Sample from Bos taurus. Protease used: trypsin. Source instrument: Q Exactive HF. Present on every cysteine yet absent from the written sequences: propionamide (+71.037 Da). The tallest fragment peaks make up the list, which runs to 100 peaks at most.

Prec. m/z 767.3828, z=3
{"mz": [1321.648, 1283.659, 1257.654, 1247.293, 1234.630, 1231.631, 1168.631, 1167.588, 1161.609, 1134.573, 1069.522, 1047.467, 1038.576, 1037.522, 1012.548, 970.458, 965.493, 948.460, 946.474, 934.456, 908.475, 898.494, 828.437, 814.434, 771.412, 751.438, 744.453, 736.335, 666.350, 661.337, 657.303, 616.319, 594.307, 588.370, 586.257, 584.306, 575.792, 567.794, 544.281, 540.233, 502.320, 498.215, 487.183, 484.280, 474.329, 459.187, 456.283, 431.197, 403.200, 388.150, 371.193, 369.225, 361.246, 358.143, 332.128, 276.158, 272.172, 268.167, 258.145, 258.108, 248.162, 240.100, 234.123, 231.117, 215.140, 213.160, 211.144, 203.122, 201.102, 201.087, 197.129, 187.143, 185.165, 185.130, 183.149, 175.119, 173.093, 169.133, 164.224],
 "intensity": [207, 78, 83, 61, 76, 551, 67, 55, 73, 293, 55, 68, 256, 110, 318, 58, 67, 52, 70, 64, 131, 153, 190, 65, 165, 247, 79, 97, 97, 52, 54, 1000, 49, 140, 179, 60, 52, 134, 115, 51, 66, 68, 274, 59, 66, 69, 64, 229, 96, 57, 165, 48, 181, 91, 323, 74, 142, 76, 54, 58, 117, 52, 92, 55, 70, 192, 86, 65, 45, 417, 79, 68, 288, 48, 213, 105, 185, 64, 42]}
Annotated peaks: 175.119: y1 +R, 666.350: y5, 908.475: y7 +EI, 1037.522: y8 +E, 1134.573: y9 +P, 567.794: y9^2, 1231.631: y10 +P, 616.319: y10^2, 965.493: y16^2, 201.087: b2 +AE, 371.193: b4 +LG, 484.280: b5 +I, 970.458: b9, 1069.522: b10 +V, 173.093: a2, 456.283: a5, 268.167: int. GIP, 358.143: int. PME, 487.183: int. PMEE, 586.257: int. PMEEV
Leading candidate: AELGIPMEEVPPEEINYLTR
Confidence: good, 90%
Mods: none
Molecular formula: C102H162N24O34S
Calculated mass: 2299.1406 Da
Precursor mass error: -6.1 ppm
Explained intensity: 40%
Source protein: Isopentenyl-diphosphate Delta-isomerase 1 (IDI1, Q1LZ95)
Organism: Bos taurus
Neutral mass: 2299.127 Da
Order taken from the database: A1-E2, L3-G4, P6-E9, E14-I15, N16-T19
Probably co-isolated: AEMVIEQNTDGVNFYNILTK (3+), giving 248.162: y2, 332.128: b3, 361.246: y3, 431.197: b4, 474.329: y4, 544.281: b5, 588.370: y5, 751.438: y6, 1012.548: y8, 1168.631: y10, 1283.659: y11